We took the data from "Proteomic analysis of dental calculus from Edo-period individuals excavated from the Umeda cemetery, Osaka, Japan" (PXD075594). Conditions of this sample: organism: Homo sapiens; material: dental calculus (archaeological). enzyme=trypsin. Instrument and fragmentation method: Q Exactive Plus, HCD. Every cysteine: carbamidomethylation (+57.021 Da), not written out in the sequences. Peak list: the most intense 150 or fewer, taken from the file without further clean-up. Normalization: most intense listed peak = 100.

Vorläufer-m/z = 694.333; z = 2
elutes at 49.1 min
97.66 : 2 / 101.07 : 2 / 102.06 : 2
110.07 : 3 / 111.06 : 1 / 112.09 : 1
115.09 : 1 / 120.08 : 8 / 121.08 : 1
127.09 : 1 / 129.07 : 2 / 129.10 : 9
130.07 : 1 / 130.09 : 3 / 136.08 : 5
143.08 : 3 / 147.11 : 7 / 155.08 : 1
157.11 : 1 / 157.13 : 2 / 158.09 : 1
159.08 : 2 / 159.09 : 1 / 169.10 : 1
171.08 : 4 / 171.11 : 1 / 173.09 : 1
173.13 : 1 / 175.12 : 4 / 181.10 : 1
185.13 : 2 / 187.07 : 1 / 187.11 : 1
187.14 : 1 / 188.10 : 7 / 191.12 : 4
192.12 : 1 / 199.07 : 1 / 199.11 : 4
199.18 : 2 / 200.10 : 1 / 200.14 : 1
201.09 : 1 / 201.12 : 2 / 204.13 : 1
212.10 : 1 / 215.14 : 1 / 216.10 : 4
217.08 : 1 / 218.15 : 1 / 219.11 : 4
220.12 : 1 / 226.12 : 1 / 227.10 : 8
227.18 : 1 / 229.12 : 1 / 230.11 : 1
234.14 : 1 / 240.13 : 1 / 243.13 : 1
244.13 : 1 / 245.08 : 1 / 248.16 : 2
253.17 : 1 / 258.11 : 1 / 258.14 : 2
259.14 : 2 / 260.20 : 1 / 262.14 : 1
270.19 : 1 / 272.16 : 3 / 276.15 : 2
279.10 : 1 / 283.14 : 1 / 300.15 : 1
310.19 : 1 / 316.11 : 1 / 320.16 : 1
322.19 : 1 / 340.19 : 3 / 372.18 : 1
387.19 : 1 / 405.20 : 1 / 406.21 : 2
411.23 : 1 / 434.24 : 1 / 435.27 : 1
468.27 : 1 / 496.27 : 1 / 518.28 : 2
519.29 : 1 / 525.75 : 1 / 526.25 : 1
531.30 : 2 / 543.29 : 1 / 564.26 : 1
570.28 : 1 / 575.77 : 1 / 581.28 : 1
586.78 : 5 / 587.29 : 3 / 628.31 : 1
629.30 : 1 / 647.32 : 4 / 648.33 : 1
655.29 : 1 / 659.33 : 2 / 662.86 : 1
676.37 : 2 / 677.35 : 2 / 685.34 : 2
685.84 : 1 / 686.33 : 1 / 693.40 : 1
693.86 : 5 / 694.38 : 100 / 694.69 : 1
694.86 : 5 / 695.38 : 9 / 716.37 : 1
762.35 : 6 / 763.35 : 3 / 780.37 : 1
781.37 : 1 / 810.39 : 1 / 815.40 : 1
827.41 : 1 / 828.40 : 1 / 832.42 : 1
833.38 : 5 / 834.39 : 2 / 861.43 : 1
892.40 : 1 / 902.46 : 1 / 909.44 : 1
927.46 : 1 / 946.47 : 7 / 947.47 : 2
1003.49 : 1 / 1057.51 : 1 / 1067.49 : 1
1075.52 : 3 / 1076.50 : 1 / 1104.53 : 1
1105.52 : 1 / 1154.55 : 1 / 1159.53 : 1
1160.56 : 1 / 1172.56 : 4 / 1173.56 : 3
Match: NTPELADEIEEK - confident
Formula: C58H94N14O25 | Calculated monoisotopic mass: 1386.6515 Da | Backbone bonds with an ion: 10 of 11 | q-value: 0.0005 | Order not fixed by the main ion series: N1-T2
Peak annotations: 102.06: Imm-E, 129.10: y1-H2O+, 130.09: y1-NH3+, 147.11: y1+, 188.10: a2+, 199.07: b2-NH3+, 216.10: b2+, 258.14: y2-H2O+, 276.15: y2+, 300.15: internal LAD, 316.11: internal ADE, 340.19: internal PEL, 387.19: y3-H2O+, 405.20: y3+, 518.28: y4+, 519.29: y4+ M+1, 586.78: y10++, 587.29: y10++ M+1, 628.31: y11-H2O++, 629.30: y5-H2O+, 647.32: y5+, 655.29: internal PELADE, 762.35: y6+, 763.35: y6+ M+1, 833.38: y7+, 834.39: y7+ M+1, 946.47: y8+, 947.47: y8+ M+1, 1057.51: y9-H2O+, 1075.52: y9+, 1154.55: y10-H2O+, 1172.56: y10+, 1173.56: y10+ M+1